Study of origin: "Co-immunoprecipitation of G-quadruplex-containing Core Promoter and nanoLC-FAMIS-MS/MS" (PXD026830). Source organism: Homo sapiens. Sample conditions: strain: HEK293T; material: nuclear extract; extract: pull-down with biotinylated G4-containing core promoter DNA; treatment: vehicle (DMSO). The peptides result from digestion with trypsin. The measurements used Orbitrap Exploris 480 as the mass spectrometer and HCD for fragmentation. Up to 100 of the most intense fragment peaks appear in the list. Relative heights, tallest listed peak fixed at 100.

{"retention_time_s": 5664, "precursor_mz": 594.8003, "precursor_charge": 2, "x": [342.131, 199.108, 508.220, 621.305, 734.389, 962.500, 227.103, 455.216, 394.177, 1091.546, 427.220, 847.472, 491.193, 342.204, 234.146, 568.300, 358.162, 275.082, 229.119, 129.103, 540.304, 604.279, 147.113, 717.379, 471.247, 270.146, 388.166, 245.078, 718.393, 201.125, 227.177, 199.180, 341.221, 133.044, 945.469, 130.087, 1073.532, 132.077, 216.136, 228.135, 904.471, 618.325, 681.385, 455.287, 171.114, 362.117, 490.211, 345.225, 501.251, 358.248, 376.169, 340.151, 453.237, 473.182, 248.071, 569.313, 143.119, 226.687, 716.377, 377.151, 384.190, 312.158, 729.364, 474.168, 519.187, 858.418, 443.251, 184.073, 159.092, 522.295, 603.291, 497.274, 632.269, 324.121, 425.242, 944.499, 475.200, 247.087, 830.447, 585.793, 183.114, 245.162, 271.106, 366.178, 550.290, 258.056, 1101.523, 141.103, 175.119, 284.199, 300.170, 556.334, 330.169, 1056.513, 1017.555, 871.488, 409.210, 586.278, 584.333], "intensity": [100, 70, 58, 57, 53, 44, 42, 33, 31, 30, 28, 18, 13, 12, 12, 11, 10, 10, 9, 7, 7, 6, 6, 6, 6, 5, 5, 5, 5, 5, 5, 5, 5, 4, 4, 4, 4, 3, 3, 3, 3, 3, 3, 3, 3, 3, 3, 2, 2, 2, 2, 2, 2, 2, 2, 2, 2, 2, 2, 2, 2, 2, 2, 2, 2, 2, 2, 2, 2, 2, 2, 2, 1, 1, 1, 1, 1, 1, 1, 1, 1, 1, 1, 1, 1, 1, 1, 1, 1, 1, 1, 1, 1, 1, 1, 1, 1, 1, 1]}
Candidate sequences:
1) PEDIIINC[Carbamidomethyl]SK (prob. 0.99)
Modifications: carbamidomethylation on C8
Elemental formula: C50H85N13O18S
Monoisotopic mass: 1187.5856 Da
Explained intensity: 90%
Backbone bonds with an ion: 9 of 9
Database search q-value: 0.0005
From protein: DNA topoisomerase 1 (TOP1, P11387)
Location: 379-388
Organism: Homo sapiens
Specificity: one end was not made by the enzyme
Fragment ions: 129.103 y1-H2O; 130.087 y1-NH3; 133.044 imm(C(cam)); 147.113 y1; 199.108 a2; 199.180 internal-II-CO; 201.125 internal-DI-CO; 216.136 y2-H2O; 227.103 b2; 227.177 internal-II; 228.135 internal-IN; 229.119 internal-DI; 234.146 y2; 245.078 internal-ED; 247.087 internal-NC[Carbamidomethyl]-CO; 248.071 internal-C[Carbamidomethyl]S; 275.082 internal-NC[Carbamidomethyl]; 324.121 b3-H2O; 340.151 internal-EDI-H2O; 341.221 internal-IIN; 342.131 b3; 342.204 internal-DII; 358.162 internal-EDI; 362.117 internal-NC[Carbamidomethyl]S; 376.169 y3-H2O; 377.151 y3-NH3; 388.166 internal-INC[Carbamidomethyl]; 394.177 y3; 427.220 a4; 455.216 b4; 455.287 internal-DIII; 471.247 internal-EDII; 475.200 internal-INC[Carbamidomethyl]S; 490.211 y4-H2O; 491.193 y4-NH3; 501.251 internal-IINC[Carbamidomethyl]; 508.220 y4; 540.304 a5; 550.290 b5-H2O; 568.300 b5; 585.793 precursor-H2O(2+); 603.291 y5-H2O; 604.279 y5-NH3; 621.305 y5; 681.385 b6; 716.377 y6-H2O; 734.389 y6; 830.447 y7-NH3; 847.472 y7; 944.499 y8-H2O; 945.469 y8-NH3; 962.500 y8; 1073.532 y9-H2O; 1091.546 y9